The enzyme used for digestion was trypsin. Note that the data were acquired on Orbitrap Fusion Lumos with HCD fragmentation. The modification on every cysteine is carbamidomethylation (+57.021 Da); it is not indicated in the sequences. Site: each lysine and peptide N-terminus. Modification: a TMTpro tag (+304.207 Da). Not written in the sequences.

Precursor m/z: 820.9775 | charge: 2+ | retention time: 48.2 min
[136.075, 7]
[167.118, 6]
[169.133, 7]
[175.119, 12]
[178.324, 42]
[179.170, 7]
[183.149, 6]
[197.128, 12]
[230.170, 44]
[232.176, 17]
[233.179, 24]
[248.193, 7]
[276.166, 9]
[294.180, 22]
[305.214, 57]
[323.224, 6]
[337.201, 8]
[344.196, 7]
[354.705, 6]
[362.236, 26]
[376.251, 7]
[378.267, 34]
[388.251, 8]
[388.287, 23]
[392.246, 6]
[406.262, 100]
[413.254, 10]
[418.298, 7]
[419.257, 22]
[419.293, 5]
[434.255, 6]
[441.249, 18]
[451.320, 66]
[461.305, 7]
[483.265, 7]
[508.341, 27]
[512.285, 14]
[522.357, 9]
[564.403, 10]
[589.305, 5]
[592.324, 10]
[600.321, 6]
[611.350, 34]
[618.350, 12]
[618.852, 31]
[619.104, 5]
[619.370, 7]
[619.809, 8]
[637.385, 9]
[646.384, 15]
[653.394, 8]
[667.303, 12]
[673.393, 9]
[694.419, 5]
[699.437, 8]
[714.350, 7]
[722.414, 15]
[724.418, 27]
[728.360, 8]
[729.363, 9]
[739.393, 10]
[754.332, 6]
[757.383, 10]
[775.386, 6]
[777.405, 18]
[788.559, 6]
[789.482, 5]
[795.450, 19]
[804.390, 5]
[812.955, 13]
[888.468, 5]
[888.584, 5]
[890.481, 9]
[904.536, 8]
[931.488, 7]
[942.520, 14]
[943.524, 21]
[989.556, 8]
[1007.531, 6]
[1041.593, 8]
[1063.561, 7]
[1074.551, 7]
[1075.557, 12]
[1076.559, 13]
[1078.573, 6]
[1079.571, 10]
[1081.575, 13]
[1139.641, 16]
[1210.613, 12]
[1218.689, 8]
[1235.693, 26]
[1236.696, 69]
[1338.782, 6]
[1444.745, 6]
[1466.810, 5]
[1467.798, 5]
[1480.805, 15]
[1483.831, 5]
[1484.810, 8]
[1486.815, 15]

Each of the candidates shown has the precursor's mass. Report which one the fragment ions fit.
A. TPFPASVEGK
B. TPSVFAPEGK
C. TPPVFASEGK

Choose C, TPPVFASEGK.

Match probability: 0.99
Ion assignments: int PPV (294.18), whole tag (305.21), int PVF (344.20), a1 (378.27), b1 (406.26), int PPVF (441.25), y1 (451.32), y2 (508.34), int PPVFA (512.29), y9^2+ (618.35), y3-H2O (619.37), y3 (637.39), b4 (699.44), y4 (724.42), y5 (795.45), y6 (942.52), y7 (1041.59), y9 (1235.69)